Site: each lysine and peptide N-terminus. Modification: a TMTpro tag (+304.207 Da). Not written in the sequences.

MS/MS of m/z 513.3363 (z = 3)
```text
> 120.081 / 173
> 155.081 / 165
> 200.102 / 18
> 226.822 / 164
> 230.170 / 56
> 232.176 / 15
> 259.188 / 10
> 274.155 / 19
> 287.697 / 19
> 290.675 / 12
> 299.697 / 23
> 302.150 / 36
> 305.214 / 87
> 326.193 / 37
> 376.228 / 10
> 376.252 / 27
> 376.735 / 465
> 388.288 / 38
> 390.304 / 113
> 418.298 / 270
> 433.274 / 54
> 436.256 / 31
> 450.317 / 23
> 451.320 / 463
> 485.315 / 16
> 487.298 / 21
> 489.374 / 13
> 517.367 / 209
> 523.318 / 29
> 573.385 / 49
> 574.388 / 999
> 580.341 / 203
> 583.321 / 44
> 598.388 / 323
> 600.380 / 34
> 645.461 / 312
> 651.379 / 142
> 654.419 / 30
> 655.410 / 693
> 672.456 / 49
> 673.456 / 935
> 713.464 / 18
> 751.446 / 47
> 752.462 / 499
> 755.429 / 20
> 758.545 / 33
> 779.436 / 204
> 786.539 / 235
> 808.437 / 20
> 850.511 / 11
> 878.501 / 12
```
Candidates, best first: {"LVGVLPGFK": "99%"}
Elemental formula: C62[13C]14H126N12[15N]4O16; Calculated monoisotopic mass: 1536.9889 Da; Error: -1.2 ppm; Intensity explained: 81%; Organism: Bdellovibrio bacteriovorus; Neutral mass: 1536.987 Da; Residues the ladder does not order: none
Fragment matches: immonium F (120.08), int(PG) (155.08), y2^2+ (299.70), int(PGF) (302.15), cleaved tag (305.21), y4^2+ (376.74), a1 (390.30), b1 (418.30), y5^2+ (433.27), y1 (451.32), a2 (489.37), b2 (517.37), b3 (574.39), y2 (598.39), a4 (645.46), y3 (655.41), b4 (673.46), y4 (752.46), a5 (758.55), b5 (786.54)

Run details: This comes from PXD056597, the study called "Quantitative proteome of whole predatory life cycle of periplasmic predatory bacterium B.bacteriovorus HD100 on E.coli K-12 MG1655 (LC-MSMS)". Taxonomy: Bdellovibrio bacteriovorus HD100. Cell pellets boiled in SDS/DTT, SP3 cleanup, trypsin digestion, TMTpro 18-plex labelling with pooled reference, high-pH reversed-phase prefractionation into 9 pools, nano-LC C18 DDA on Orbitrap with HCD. Cleaved with trypsin. The mass spectrometer used for acquisition was Orbitrap Fusion Lumos.